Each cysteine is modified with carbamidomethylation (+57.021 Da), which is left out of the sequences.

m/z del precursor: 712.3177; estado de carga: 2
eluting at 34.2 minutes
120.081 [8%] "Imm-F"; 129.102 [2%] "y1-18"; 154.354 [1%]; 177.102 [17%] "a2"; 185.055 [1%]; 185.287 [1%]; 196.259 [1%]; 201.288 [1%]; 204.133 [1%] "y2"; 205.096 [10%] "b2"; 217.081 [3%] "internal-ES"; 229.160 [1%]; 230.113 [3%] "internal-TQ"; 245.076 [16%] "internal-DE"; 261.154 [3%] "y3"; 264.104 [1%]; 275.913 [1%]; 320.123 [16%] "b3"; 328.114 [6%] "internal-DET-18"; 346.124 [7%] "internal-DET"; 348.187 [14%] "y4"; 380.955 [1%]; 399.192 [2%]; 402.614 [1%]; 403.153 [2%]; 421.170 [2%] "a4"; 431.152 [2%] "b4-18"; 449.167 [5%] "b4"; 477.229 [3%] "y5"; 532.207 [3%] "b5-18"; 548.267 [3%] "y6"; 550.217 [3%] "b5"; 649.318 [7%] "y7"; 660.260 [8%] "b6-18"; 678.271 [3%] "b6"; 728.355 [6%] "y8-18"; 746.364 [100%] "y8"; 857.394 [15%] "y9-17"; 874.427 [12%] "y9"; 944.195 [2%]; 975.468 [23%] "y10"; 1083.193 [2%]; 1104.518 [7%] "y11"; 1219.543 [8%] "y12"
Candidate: GFDETQPTAESGGK (confident, 99%)
Theoretical neutral mass: 1422.6263 Da | Precursor mass error: -3.8 ppm | Intensity explained: 94% | Bond coverage: 11 of 13 | Protein: Phosphoserine phosphatase (PSPH, P78330) | Position in protein: 145-158 | Organism: Homo sapiens | Precursor neutral mass: 1422.621 Da | Stretches of unproven order: G1-F2, G13-K14

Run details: The biological material was derived from Homo sapiens. Method used for fragmentation: HCD.